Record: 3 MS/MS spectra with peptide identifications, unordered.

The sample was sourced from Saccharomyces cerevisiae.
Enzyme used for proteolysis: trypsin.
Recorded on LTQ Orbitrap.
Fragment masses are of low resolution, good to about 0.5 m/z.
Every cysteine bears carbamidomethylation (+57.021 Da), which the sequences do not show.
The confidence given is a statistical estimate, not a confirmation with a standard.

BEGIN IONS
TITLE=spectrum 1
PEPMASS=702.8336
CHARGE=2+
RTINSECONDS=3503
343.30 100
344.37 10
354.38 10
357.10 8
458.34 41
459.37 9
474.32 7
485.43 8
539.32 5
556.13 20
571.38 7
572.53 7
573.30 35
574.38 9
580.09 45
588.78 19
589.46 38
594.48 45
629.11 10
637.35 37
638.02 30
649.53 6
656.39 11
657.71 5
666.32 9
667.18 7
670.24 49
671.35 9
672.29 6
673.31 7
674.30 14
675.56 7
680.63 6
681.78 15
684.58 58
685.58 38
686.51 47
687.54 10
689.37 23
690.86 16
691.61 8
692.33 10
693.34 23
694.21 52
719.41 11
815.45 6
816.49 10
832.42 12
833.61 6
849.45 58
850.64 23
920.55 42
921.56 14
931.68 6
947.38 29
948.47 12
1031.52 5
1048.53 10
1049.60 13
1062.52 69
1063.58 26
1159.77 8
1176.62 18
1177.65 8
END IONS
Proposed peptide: MPQQAYIDDPAR (firm, 99%)
Share of listed intensity explained: 54%
Protein match: Transcription factor SFP1 (SFP1, P32432)
Precursor neutral mass: 1403.653 Da
Fragment matches: 343.30 = y3, 458.34 = y4, 573.30 = y5, 686.51 = y6, 849.45 = y7, 920.55 = y8, 1048.53 = y9, 1176.62 = y10, 588.78 = y10^2+, 637.35 = y11^2+, 357.10 = b3, 719.41 = b6, 832.42 = b7, 947.38 = b8, 1062.52 = b9, 1031.52 = y9-NH3, 539.32 = b5-NH3, 815.45 = b7-NH3, 694.21 = p-H2O^2+, 459.37 = y4 M+1, 574.38 = y5 M+1, 687.54 = y6 M+1, 833.61 = b7 M+1, 850.64 = y7 M+1, 921.56 = y8 M+1, 948.47 = b8 M+1, 1063.58 = b9 M+1, 1177.65 = y10 M+1

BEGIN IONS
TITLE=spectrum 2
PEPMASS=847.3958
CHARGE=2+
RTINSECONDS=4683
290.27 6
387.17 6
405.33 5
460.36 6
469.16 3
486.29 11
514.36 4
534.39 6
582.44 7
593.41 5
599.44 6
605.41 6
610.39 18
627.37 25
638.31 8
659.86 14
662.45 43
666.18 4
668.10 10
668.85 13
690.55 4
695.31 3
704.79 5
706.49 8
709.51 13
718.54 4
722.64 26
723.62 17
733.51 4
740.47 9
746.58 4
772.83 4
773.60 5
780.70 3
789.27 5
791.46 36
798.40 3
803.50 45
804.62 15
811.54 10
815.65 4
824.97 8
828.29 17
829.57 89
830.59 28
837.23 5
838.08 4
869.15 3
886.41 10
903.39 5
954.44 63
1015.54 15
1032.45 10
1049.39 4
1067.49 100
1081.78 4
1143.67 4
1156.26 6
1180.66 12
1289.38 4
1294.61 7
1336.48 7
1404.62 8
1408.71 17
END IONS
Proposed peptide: WVNNILYEGAEDDR (firm, 99%)
Share of listed intensity explained: 49%
Protein match: Inactive diphosphatase DCS2 (DCS2, Q12123)
Precursor neutral mass: 1692.777 Da
Fragment matches: 290.27 = y2, 405.33 = y3, 605.41 = y5, 662.45 = y6, 791.46 = y7, 954.44 = y8, 1067.49 = y9, 1180.66 = y10, 1294.61 = y11, 1408.71 = y12, 704.79 = y12^2+, 514.36 = b4, 627.37 = b5, 740.47 = b6, 903.39 = b7, 1032.45 = b8, 1404.62 = b12, 610.39 = b5-NH3, 886.41 = b7-NH3, 1015.54 = b8-NH3, 1143.67 = b10-NH3, 486.29 = a4, 599.44 = a5

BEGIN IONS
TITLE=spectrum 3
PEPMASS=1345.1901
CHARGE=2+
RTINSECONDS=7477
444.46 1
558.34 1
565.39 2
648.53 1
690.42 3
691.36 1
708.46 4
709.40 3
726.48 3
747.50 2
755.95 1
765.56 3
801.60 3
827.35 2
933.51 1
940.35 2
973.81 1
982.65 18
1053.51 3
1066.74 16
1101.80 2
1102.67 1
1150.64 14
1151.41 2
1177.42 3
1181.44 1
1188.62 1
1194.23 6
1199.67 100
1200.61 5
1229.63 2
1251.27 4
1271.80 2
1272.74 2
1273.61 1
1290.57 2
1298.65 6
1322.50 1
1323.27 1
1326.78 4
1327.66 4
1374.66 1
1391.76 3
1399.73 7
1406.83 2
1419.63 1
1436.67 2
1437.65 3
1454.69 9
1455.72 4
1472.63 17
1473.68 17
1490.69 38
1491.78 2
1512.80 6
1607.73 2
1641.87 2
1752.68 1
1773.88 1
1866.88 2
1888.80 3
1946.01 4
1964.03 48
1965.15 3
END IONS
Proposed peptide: STNSPAPAPPQELTVPWDDIEALLK (firm, 99%)
Share of listed intensity explained: 81%
Protein match: Ubiquitin-like protein MDY2 (MDY2, Q12285)
Precursor neutral mass: 2688.366 Da
Fragment matches: 801.60 = y7, 1199.67 = y10, 1298.65 = y11, 1399.73 = y12, 1512.80 = y13, 1866.88 = y16, 1964.03 = y17, 982.65 = y17^2+, 1066.74 = y19^2+, 1150.64 = y21^2+, 1194.23 = y22^2+, 1251.27 = y23^2+, 726.48 = b8, 1177.42 = b12, 1290.57 = b13, 1391.76 = b14, 1490.69 = b15, 1773.88 = b17, 1888.80 = b18, 1946.01 = y17-H2O, 708.46 = b8-H2O, 1374.66 = b14-NH3, 1472.63 = b15-H2O, 1473.68 = b15-NH3, 1200.61 = y10 M+1, 1491.78 = b15 M+1, 1965.15 = y17 M+1